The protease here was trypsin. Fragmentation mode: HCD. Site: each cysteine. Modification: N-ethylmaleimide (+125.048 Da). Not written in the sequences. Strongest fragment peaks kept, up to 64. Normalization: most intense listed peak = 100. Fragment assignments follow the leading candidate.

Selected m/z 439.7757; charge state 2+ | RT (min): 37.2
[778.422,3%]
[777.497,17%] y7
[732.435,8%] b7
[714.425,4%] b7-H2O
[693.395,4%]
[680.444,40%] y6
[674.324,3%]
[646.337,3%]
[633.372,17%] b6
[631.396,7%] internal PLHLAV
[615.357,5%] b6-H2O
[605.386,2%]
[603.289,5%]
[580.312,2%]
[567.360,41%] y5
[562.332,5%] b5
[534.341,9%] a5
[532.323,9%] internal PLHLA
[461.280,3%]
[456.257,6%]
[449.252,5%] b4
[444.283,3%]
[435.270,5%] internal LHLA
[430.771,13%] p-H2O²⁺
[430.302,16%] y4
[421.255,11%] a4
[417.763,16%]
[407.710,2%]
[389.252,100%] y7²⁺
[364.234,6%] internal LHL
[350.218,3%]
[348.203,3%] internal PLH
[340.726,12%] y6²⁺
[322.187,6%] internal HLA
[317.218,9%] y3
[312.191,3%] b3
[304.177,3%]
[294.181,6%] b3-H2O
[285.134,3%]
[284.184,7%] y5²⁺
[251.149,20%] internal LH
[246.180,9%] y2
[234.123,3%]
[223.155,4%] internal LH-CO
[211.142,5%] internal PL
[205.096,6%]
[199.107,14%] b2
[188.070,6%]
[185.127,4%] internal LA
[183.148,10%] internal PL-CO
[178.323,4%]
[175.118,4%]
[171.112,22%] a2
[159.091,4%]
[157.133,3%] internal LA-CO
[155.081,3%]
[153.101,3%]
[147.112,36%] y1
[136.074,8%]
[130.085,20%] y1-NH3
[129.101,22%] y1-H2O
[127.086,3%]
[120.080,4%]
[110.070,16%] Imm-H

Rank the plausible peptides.
TPLHLAVK
Conf.: 99%

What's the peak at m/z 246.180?
m/z 246.180 corresponds to y2, i.e. the last 2 residues (VK), charge 1+.

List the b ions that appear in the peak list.
b2, b3, b4, b5, b6 and b7.